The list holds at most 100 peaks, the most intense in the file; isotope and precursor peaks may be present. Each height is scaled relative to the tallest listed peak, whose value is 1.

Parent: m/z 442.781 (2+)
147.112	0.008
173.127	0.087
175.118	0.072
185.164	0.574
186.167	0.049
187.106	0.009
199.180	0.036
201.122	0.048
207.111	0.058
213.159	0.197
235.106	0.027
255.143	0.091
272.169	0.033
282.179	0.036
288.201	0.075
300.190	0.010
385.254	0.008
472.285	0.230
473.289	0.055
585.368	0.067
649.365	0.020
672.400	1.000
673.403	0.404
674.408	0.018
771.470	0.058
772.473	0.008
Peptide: LVSISLPR [confident, 99%]
PTMs: none | Chemical formula: C40H73N11O11 | Calculated monoisotopic mass: 883.5491 Da | Intensity explained: 93% | Order not fixed by the main ion series: none
Annotation: 173.127 internal SI-CO, 175.118 y(1), 185.164 a(2), 186.167 a(2) iso1, 187.106 internal VS, 201.122 internal SI, 213.159 b(2), 255.143 y(2)-NH3, 272.169 y(2), 282.179 b(3)-H2O, 300.190 b(3), 385.254 y(3), 472.285 y(4), 473.289 y(4) iso1, 585.368 y(5), 672.400 y(6), 673.403 y(6) iso1, 674.408 y(6) iso2, 771.470 y(7), 772.473 y(7) iso1

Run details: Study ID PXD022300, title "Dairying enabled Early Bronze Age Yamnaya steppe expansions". Experimental condition: organism: Homo sapiens; material: dental calculus (ancient). Digestion enzyme: trypsin. Mass spectrometer: Q Exactive HF.